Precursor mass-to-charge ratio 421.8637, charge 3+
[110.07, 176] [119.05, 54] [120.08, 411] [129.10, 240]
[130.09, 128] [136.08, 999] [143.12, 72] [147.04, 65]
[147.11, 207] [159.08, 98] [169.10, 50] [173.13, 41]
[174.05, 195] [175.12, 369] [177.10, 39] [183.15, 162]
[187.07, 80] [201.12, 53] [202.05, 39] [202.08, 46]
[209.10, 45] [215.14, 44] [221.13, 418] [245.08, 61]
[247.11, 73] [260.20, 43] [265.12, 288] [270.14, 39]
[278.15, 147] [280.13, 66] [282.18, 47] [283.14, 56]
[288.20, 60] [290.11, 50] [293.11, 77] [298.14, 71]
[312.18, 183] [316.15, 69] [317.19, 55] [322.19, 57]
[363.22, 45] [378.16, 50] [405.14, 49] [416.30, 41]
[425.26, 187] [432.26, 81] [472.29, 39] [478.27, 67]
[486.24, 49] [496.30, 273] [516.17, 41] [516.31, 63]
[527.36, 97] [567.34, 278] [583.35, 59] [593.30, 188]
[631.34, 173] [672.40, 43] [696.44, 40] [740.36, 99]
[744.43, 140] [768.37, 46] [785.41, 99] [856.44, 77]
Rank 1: YEDAW[Dioxidation]AALHR
Confidence: 0.90
Mods: dioxidation on W5
Molecular formula: C56H78N16O18
Calculated mass: 1262.5680 Da
Precursor error: +1.0 ppm
Matched intensity: 41%
Backbone bonds with an ion: 8 of 9
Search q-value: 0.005
Organism: Mus musculus
Ion assignments:
* 136.08 = immonium Y
* 175.12 = y(1)
* 265.12 = a(2)
* 567.34 = y(5)
* 496.30 = y(4)
* 425.26 = y(3)
* 312.18 = y(2)
* 110.07 = immonium H
* 785.41 = y(6)
* 856.44 = y(7)
* 293.11 = b(2)
* 322.19 = int ALH
* 486.24 = y(8)++
* 405.14 = int DAW[Dioxidation]
* 768.37 = y(6)-NH3

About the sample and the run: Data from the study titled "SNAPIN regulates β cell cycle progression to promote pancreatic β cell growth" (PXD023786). Source species: Mus musculus. Sample conditions: strain: Min6; material: pancreatic beta cell line cells; treatment: anti-Flag pull-down; extract: Flag immunoprecipitation eluate. Enzyme: trypsin. Instrument: Orbitrap Fusion Lumos; fragmentation: HCD.